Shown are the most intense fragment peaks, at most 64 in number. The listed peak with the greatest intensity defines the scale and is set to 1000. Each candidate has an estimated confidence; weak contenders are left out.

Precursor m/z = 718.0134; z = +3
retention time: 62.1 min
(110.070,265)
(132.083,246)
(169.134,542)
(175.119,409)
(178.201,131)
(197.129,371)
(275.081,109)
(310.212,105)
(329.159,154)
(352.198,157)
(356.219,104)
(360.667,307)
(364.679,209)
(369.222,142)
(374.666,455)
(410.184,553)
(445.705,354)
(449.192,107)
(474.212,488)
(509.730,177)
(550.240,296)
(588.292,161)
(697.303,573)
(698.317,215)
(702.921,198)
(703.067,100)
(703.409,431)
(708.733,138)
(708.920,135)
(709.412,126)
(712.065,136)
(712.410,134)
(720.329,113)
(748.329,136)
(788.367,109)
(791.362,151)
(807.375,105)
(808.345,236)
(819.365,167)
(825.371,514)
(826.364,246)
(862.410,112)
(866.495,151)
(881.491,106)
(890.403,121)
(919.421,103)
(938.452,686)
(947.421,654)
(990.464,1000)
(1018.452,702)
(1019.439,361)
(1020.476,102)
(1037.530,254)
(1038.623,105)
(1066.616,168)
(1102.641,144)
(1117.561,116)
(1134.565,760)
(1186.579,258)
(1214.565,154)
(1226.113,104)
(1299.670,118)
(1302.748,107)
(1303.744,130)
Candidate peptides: {"[Dimethyl]-MRSGQC[Carbamidomethyl]AAGAPVLQFTNC[Carbamidomethyl]R": "strong"}
Theoretical neutral mass: 2151.0136 Da | From protein: N-acetylglucosamine-6-phosphate deacetylase (Amdhd2, Q8JZV7) | Location: 1-19 | Precursor neutral mass: 2151.018 Da
Fragment annotation:
132.083  a_1
169.134  int. PV-CO
175.119  y_1
197.129  int. PV
275.081  int. NC[Carbamidomethyl]
310.212  int. PVL
374.666  b_6^2
410.184  b_7^2
445.705  b_8^2
449.192  y_3
474.212  b_9^2
509.730  b_10^2
550.240  y_4
588.292  b_5
697.303  y_5
720.329  a_6
748.329  b_6
791.362  a_7
808.345  y_6-NH3
819.365  b_7
825.371  y_6
890.403  b_8
919.421  a_9
938.452  y_7
947.421  b_9
990.464  a_10
1018.452  b_10
1020.476  y_8-NH3
1037.530  y_8
1117.561  y_9-NH3
1134.565  y_9
1186.579  a_12
1214.565  b_12

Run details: Origin (species): Mus musculus. Conditions of this sample: strain: C57BL/6; material: primary cortical neurons (embryonic, 7 days in vitro); medium: neurobasal medium with B27; extract: N-terminal peptide enrichment (TAILS); fraction: fraction 2. Protease: trypsin. Instrument: LTQ Orbitrap; fragmentation: HCD.